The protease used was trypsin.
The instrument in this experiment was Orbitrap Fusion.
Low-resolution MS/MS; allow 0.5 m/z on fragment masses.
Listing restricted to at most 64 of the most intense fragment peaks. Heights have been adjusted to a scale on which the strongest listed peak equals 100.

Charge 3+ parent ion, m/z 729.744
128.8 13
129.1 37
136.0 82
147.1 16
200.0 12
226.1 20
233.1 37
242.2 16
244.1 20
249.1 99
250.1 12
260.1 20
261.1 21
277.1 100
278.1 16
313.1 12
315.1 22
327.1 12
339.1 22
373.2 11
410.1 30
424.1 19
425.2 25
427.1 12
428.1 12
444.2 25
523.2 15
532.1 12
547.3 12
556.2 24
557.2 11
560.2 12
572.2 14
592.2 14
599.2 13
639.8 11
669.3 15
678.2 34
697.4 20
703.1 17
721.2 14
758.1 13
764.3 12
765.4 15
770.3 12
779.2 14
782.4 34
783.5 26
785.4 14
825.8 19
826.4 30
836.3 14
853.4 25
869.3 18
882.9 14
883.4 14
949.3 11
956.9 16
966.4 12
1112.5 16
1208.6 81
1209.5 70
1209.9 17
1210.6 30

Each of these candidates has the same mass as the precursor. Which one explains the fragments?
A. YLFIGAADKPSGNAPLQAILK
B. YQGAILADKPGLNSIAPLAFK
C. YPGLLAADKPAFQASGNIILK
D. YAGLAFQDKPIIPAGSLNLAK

A, which is YLFIGAADKPSGNAPLQAILK. Matched b and y fragment ions: 16 for A, 3 for B, 6 for C and 2 for D.

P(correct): 0.99
Explained peaks: y1-H2O = 129.1; imm. Y = 136.0; y1 = 147.1; a2 = 249.1; y2 = 260.1; b2 = 277.1; y3 = 373.2; b3 = 424.1; y4 = 444.2; y11++ = 556.2; y5 = 572.2; y13++ or y20-H2O+++ = 669.3; b14++ = 703.1; y7-NH3 = 765.4; y7 = 782.4; y17++ = 826.4; y8 = 853.4; y18++ = 882.9; y12 = 1208.6; y12 M+1 = 1209.5